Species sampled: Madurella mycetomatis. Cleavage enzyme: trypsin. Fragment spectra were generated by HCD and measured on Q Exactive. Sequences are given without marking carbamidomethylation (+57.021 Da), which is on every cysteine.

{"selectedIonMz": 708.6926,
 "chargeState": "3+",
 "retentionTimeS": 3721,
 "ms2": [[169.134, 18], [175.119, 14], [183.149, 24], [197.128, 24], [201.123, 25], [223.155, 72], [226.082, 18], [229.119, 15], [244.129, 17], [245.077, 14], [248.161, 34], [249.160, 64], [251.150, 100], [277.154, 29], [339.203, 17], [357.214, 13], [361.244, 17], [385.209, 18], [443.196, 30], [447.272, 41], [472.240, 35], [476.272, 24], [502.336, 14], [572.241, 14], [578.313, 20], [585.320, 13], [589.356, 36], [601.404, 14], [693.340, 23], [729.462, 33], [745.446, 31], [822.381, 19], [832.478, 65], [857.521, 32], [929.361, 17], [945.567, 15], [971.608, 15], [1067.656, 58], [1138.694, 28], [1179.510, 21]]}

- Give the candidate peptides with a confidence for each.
  HLPVMDENQDISGVLDITK (almost certain, 99%)

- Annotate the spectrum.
  internal-PV-CO 169.134
internal-PV 197.128
internal-IS 201.123
a2 223.155
internal-DI 229.119
internal-SGV 244.129
internal-DE 245.077
y2 248.161
b2 251.150
internal-ISGV 357.214
y3 361.244
internal-GVLD 385.209
internal-PVMD 443.196
b4 447.272
y4 476.272
internal-PVMDE 572.241
b5 578.313
y5 589.356
b6 693.340
y7 745.446
b7 822.381
y8 832.478
y9 945.567
b10 1179.510
Likely co-fragmented peptide: YIAPLQQVILTR, charge 2, m/z 707.92; its peaks: y1 175.119, b2 277.154, y4 502.336, y5 601.404, y6 729.462, y7 857.521, y9 1067.656, y10 1138.694